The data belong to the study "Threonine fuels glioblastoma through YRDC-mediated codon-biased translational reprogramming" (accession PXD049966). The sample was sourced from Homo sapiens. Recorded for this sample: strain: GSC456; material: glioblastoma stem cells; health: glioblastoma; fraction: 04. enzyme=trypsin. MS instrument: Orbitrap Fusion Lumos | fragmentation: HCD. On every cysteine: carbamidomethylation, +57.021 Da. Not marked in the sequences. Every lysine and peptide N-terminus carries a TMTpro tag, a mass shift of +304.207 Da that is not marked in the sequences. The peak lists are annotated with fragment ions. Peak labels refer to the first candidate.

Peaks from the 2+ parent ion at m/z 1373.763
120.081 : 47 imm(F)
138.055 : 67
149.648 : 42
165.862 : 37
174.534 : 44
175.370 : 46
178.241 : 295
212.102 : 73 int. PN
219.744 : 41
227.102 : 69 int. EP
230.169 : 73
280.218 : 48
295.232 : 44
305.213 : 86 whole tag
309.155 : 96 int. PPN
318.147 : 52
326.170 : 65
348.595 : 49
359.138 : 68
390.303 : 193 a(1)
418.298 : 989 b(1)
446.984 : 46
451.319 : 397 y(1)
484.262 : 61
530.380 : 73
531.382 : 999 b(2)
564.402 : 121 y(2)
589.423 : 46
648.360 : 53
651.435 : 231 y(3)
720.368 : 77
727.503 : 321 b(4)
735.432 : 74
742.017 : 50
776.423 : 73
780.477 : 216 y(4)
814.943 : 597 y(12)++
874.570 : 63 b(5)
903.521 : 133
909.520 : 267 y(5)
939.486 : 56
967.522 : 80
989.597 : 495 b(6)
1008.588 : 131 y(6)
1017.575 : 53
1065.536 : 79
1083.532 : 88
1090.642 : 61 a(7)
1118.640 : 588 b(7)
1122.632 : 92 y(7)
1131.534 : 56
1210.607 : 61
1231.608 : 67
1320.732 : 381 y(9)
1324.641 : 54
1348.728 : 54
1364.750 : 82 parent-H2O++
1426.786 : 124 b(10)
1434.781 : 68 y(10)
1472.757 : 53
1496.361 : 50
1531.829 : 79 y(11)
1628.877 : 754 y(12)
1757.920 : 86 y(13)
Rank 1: ILPVFDEPPNPTNVEESLK
Reliability: almost certain, 99%
Elemental formula: C113[13C]14H202N24[15N]4O38 | Explained intensity: 76% | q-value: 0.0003 | Taxon: Homo sapiens | Neutral mass: 2745.511 Da